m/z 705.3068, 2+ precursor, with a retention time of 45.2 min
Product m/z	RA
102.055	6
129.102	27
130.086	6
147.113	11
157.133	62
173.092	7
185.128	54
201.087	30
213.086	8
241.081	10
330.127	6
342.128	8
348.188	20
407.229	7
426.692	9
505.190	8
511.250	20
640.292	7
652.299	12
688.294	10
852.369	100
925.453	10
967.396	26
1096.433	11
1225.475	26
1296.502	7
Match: LAEEDPDEYSNK
Estimated probability: 99%
Mods: none | Mass error: -0.3 ppm | Explained intensity: 90% | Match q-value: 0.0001 | Observed mass: 1408.599 Da
Peaks accounted for: y7 at 852.37 | a2 at 157.13 | b2 at 185.13 | int(AE) at 201.09 | y1-H2O at 129.10 | y10 at 1225.48 | y8 at 967.40 | y4 at 511.25 | y3 at 348.19 | y1 at 147.11 | y9 at 1096.43 | y7^2+ at 426.69 | int(PDEY) at 505.19 | int(EDP) at 342.13 | int(DP) at 213.09 | y11 at 1296.50 | int(AE-CO) at 173.09 | y5 at 640.29 | int(AEE) at 330.13 | y1-NH3 at 130.09 | imm. E at 102.06

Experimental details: The protease used was trypsin. Spectra were acquired on Q Exactive.